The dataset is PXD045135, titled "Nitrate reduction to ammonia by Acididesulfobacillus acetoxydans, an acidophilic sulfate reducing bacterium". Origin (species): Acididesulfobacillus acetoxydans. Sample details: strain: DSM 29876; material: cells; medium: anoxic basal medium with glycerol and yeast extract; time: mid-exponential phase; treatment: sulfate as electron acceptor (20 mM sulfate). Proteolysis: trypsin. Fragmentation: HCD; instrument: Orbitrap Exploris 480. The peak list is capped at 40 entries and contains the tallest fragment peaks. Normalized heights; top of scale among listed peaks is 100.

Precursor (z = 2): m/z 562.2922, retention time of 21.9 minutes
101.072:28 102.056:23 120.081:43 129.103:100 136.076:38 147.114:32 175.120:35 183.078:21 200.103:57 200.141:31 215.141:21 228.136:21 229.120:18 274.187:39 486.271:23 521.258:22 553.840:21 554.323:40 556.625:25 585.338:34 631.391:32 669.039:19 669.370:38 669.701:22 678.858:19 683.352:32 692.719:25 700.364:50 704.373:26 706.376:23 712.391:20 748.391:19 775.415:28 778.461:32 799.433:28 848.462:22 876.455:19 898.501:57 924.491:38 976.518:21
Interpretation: AQAAVMELYK (0.90)
Elemental formula: C50H82N12O15S
Precursor mass error: -4.0 ppm
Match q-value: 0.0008
From protein: Membrane insertase OXA1/ALB3/YidC (DEACI_0448, A0A8S0W6G3)
Protein positions: 77-86
Protein's organism: Acididesulfobacillus acetoxydans
Residues the ladder does not order: A1-Q2, A3-V5, M6-Y9
Fragment assignments: [(101.072, "imm(Q)"), (102.056, "imm(E)"), (129.103, "y1-H2O"), (136.076, "imm(Y)"), (147.114, "y1"), (183.078, "b2-NH3"), (200.103, "b2"), (683.352, "y5"), (924.491, "y8")]